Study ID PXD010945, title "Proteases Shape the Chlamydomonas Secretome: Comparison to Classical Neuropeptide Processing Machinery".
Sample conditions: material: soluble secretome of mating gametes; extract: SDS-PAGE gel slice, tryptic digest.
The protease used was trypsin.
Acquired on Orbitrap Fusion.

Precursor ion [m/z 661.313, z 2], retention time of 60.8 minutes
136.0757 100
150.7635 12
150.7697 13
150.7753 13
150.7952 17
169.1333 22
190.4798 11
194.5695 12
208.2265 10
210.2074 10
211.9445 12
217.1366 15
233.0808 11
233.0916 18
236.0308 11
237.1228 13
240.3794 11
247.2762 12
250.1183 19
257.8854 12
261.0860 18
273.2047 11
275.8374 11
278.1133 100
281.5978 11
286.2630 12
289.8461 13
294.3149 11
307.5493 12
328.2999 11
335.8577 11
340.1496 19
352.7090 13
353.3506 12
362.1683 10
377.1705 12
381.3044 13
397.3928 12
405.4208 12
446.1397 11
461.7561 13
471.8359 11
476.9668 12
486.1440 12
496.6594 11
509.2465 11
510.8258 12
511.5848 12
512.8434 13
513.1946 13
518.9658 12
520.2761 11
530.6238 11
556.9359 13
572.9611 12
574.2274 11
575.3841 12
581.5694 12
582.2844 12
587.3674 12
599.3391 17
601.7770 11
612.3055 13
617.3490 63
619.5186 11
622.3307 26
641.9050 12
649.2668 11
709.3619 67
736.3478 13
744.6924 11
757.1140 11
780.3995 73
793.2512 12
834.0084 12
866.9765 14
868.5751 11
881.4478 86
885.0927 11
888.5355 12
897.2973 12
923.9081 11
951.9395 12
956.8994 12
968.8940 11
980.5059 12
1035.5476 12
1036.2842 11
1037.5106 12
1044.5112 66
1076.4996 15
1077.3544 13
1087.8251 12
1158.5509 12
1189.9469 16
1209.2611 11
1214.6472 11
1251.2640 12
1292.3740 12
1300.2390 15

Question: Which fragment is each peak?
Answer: 509.25 is y4, 622.33 is y5, 709.36 is y6, 780.40 is y7, 881.45 is y8, 1044.51 is y9, 1158.55 is y10, 278.11 is b2, 261.09 is b2-NH3, 250.12 is a2, 136.08 is Y immonium

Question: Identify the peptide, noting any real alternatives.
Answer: YNYTASLYNGR (prob. 0.99)

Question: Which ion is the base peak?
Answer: It is b2 at m/z 278.1133: the first 2 residues (YN), charge 1+.

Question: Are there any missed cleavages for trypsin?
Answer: No.

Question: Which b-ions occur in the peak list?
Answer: b2.

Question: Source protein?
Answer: Coatomer subunit epsilon (CHLRE_13g592450v5, A8IWB5), residues 198 to 208.